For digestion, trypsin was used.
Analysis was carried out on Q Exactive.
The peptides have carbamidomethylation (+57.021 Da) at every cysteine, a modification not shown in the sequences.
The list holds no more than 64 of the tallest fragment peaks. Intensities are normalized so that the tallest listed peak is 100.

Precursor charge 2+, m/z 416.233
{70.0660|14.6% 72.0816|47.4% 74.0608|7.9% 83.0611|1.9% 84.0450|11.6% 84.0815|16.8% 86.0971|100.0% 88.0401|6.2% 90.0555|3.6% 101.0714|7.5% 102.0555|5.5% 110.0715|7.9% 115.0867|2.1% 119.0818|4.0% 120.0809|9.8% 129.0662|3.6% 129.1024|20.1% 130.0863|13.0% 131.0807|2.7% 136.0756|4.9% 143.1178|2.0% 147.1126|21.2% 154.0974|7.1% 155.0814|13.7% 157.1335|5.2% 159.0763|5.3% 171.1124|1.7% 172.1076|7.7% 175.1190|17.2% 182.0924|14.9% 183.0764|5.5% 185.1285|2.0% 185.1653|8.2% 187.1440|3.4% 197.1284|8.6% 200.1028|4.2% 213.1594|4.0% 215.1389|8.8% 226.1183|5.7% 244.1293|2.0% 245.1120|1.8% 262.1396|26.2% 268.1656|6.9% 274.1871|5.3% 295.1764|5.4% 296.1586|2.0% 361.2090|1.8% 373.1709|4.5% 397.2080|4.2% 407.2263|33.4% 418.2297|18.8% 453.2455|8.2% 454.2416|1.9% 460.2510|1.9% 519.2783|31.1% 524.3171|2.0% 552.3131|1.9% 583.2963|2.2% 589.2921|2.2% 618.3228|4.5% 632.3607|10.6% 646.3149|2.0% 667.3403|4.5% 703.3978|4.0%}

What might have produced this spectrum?
* QAITGVDK | 99%

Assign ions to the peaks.
72.08 = Imm-V | 74.06 = Imm-T | 84.05 = Imm-Q-17 | 84.08 = Imm-K-17 | 86.10 = Imm-L/I | 88.04 = Imm-D | 101.07 = a1 | 129.10 = y1-18 | 130.09 = y1-17 | 131.08 = internal TG-28 | 147.11 = y1 | 157.13 = internal AI-28 | 159.08 = internal TG | 172.11 = a2 | 182.09 = b2-18 | 183.08 = b2-17 | 185.13 = internal AI | 187.14 = internal IT-28 | 197.13 = internal IT-18 | 200.10 = b2 | 215.14 = internal IT | 244.13 = y2-18 | 245.11 = y2-17 | 262.14 = y2 | 295.18 = b3-18 | 296.16 = b3-17 | 361.21 = y3 | 373.17 = internal TGVD | 397.21 = b4-17 | 407.23 = p-18^2 | 418.23 = y4 | 453.25 = b5-18 | 519.28 = y5 | 552.31 = b6-18 | 632.36 = y6 | 667.34 = b7-18 | 703.40 = y7